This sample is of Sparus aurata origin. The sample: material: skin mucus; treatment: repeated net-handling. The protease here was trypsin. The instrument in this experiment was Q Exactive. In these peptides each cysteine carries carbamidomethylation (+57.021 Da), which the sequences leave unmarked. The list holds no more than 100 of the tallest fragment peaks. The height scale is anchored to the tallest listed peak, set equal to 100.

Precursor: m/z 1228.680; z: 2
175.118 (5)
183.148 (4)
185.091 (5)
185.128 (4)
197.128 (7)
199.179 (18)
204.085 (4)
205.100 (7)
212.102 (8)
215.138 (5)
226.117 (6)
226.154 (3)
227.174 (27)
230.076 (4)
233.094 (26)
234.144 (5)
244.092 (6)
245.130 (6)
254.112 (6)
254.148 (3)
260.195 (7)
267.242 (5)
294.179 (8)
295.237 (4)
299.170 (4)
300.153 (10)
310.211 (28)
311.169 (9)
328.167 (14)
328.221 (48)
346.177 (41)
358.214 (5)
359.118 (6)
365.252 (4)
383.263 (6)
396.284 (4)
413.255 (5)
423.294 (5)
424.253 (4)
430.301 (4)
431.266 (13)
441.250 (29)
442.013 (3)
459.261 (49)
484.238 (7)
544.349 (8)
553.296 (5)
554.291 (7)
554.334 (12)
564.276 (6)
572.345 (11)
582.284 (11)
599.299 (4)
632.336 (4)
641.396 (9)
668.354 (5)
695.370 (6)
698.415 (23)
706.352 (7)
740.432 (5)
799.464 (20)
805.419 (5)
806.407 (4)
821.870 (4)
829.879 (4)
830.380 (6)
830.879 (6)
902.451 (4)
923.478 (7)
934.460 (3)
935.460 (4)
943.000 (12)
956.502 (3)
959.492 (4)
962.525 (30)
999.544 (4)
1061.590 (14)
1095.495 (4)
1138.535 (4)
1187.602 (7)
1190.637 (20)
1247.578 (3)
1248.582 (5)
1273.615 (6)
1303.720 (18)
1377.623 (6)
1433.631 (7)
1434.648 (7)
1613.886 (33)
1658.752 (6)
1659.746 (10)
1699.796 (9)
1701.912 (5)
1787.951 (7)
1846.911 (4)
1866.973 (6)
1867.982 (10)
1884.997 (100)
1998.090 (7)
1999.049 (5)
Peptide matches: {"IITMLPSSPNVIEVYTGPNGILK": "99%"}
Modified residues: none | Chemical formula: C112H186N26O33S | Explained intensity: 70% | Residues whose order the peaks leave open: P9-V11, P18-N19, G20-I21, L22-K23
Matched peaks: 1885.00 is y18, 459.26 is b4, 328.22 is b3, 346.18 is int ITM, 1613.89 is y15, 962.53 is y9, 441.25 is b4-H2O, 310.21 is b3-H2O, 227.17 is b2, 233.09 is int TM, 698.42 is y7, 799.46 is y8, 1190.64 is y11, 1303.72 is y12, 199.18 is a2, 328.17 is int ITM-H2O, 1061.59 is y10, 431.27 is a4, 943.00 is y18^2+, 554.33 is b5-H2O, 582.28 is int PSSPNV, 572.35 is b5, 1867.98 is y18-NH3, 311.17 is int PNV, 641.40 is y6, 544.35 is a5, 212.10 is int PN, 1787.95 is y17, 205.10 is int TM-CO, 1998.09 is y19, 197.13 is int IT-H2O, 260.20 is y2, 245.13 is int ML, 1866.97 is y18-H2O, 215.14 is int IT, 185.09 is int PS, 553.30 is int PNVIE, 424.25 is int PNVI, 430.30 is y4, 999.54 is y19^2+
Probably co-isolated: GIQDDFPGVPTHLDAAVECPQGECMTDSVLFFK (3+), giving 294.18 is y2, 299.17 is b3, 740.43 is y6, 956.50 is y8, 1247.58 is y10, 1433.63 is y12, 1658.75 is y14